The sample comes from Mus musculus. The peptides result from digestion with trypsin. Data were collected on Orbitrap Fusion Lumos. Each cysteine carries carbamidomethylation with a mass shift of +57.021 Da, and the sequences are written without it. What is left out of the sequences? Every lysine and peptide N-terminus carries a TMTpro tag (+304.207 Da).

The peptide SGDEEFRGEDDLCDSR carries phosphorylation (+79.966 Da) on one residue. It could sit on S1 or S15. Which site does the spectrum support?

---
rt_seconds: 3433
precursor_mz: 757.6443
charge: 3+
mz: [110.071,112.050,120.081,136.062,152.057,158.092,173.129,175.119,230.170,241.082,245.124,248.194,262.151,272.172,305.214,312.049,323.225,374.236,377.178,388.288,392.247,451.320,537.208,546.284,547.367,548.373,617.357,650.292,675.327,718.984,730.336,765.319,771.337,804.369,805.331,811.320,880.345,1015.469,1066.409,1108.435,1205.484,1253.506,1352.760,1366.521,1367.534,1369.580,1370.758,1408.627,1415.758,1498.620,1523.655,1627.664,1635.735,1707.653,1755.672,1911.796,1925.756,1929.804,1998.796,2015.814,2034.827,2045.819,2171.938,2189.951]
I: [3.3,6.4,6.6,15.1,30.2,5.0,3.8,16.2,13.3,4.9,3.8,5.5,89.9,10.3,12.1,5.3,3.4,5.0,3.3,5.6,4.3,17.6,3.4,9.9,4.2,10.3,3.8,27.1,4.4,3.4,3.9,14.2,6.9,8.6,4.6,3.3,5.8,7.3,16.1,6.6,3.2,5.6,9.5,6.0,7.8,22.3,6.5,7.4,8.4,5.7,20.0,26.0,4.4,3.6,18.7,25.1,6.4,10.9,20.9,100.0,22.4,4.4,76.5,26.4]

S1 bears the modification, and the peptide is S(ph)GDEEFRGEDDLCDSR. The ion evidence from y(2)+ at 262.151, y(5)+ at 650.292 and y(13)+ at 1627.664 matches a modified S1 and not a modification on S15.

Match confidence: 99%
What each peak is:
ion	m/z
y(2)+	262.151
y(5)+	650.292
y(13)+	1627.664
b(14)-H3PO4+	1911.796
y(11)+	1369.580
b(11)-H3PO4+	1523.655
y(1)+	175.119
y(9)+	1066.409
y(6)+	765.319
tag ion	305.214
b(3)-H3PO4+	546.284
b(5)-H3PO4+	804.369
b(10)-H3PO4+	1408.627
immonium F	120.081
y(7)+	880.345
y(12)+	1498.620
y(1)-NH3+	158.092
y(13)-H2O++	805.331
b(4)-H3PO4+	675.327
y(2)-NH3+	245.124
y(4)+	537.208
y(3)+	377.178
b(11)++	811.320
y(10)-NH3+	1205.484